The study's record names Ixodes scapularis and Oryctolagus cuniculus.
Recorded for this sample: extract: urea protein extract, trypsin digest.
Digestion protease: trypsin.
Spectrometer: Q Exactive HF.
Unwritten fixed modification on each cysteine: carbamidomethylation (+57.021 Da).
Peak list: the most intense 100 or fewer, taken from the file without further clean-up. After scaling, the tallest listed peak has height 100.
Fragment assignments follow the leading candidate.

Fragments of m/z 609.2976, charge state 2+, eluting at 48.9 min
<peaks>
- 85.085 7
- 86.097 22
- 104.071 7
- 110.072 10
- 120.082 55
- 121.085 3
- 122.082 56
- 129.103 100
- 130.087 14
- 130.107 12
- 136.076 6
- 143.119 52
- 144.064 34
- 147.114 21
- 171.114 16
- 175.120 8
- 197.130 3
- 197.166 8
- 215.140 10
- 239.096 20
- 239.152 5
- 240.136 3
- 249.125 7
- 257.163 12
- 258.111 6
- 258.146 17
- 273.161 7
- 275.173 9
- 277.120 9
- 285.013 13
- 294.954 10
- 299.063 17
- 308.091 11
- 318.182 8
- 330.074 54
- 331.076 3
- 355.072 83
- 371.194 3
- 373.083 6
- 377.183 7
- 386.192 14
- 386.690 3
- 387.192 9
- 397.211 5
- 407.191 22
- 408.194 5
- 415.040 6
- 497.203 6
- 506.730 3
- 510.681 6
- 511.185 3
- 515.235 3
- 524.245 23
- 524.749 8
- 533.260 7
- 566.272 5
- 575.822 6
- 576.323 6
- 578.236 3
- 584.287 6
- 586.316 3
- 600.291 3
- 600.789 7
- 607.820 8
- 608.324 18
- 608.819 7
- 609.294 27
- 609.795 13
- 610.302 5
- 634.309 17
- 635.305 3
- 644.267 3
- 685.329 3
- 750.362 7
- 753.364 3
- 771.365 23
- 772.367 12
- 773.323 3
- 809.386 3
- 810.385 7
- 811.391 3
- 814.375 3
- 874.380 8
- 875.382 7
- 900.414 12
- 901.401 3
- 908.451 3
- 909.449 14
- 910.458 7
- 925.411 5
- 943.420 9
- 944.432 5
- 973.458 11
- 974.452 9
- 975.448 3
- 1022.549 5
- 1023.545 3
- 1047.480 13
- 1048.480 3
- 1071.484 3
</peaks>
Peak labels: 86.10 [imm(L/I)], 110.07 [imm(H)], 120.08 [imm(F)], 121.09 [imm(F) isotope], 129.10 [y1-H2O+], 130.09 [y1-NH3+], 130.11 [y1-H2O+ isotope], 143.12 [a2+], 147.11 [y1+], 171.11 [b2+], 257.16 [y2-H2O+], 258.15 [y2-NH3+], 275.17 [y2+], 318.18 [b3+], 377.18 [y6-H2O++], 386.19 [y6++], 497.20 [internal-EHTE], 515.24 [y8-H2O++], 524.25 [y8++], 524.75 [y8++ isotope], 533.26 [y4+], 566.27 [b5-H2O+], 584.29 [b5+], 600.29 [parent-H2O++], 600.79 [parent-NH3++], 609.29 [parent++], 609.80 [parent++ isotope], 610.30 [parent++ 2nd isotope], 634.31 [y5+], 685.33 [b6+], 753.36 [y6-H2O+], 771.37 [y6+], 772.37 [y6+ isotope], 814.38 [b7+], 900.41 [y7+], 925.41 [b8-H2O+], 943.42 [b8+], 944.43 [b8+ isotope], 1047.48 [y8+], 1048.48 [y8+ isotope], 1071.48 [b9+]
Call: GIFEHTEEQK, almost certain
PTMs: none
Formula: C53H80N14O19
Calculated mass: 1216.5724 Da
Precursor error: +6.8 ppm
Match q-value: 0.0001
Residues the ladder does not order: G1-I2